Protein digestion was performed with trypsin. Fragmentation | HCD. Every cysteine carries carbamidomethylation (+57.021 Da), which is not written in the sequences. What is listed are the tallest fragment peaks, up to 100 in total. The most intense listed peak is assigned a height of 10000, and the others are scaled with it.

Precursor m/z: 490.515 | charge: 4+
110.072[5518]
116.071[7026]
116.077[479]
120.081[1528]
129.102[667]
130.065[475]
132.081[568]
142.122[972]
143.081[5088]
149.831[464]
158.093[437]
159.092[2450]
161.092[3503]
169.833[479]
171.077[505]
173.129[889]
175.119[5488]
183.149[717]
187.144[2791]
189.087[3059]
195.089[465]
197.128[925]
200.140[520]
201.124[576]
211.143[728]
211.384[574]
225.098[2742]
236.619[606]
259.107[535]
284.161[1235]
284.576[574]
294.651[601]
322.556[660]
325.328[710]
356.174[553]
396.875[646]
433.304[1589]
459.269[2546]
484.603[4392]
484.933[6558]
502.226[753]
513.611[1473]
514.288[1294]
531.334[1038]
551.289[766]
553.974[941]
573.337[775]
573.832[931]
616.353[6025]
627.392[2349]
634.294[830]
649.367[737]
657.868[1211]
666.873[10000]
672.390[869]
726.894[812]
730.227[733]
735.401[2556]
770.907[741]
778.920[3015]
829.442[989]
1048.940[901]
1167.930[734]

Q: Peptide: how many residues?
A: A total of 17 residues.

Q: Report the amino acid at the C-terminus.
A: It is arginine (R).

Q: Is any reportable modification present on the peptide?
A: The answer is no.

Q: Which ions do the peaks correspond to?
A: 110.072 [H immonium], 158.093 [y1-NH3], 159.092 [W immonium], 161.092 [a2], 171.077 [b2-H2O], 173.129 [int. LS-CO], 175.119 [y1], 189.087 [b2], 201.124 [int. LS], 225.098 [int. SH], 284.161 [b3-H2O], 459.269 [y7^2+], 531.334 [y4], 616.353 [y10^2+], 627.392 [y5-NH3], 657.868 [y11-H2O^2+], 666.873 [y11^2+], 726.894 [y12-NH3^2+], 735.401 [y12^2+], 778.920 [y13^2+], 829.442 [y14^2+]

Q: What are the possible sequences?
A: STLTSHTSNLSWISIRR (99%)

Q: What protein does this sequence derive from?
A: Melanopsin (OPN4, Q9UHM6), residues 391 to 407.

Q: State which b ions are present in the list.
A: b2.

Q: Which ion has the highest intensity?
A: At m/z 666.873: y11^2+, corresponding to the last 11 residues (TSNLSWISIRR), charge 2+.